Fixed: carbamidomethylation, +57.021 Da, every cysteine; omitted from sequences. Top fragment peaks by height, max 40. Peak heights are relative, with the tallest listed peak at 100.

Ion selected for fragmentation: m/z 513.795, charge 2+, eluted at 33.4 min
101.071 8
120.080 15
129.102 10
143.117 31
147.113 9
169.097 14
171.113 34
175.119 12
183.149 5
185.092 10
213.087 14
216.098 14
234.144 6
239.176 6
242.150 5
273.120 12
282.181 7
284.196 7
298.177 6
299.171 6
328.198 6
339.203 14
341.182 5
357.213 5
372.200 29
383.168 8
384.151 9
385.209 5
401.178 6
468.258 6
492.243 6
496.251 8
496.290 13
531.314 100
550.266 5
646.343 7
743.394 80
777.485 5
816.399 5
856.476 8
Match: GLLPDPSLSK
Estimated probability: 0.99
Modifications: none
Cleavages seen: 6 of 9
Protein: Uncharacterized protein (Fjoh_2059, A5FI83)
Residues the ladder does not order: G1-L2, P6-L8
Fragment assignments: y1 +K (147.113), y2 +S (234.144), y5 +PSL (531.314), y6 +D (646.343), y7 +P (743.394), y7^2 (372.200), y8 +L (856.476), b2 +GL (171.113), b3 +L (284.196), y1-H2O (129.102), a2 (143.117), internal-PS (185.092), internal-PD (213.087), internal-PSL (298.177), internal-PSLS (385.209)

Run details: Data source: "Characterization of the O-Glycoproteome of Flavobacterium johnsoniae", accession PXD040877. Species of origin: Flavobacterium johnsoniae UW101. The sample: strain: UW101; extract: SDS-PAGE gel bands, trypsin digest. Protease: trypsin. Instrument = Orbitrap Fusion Lumos.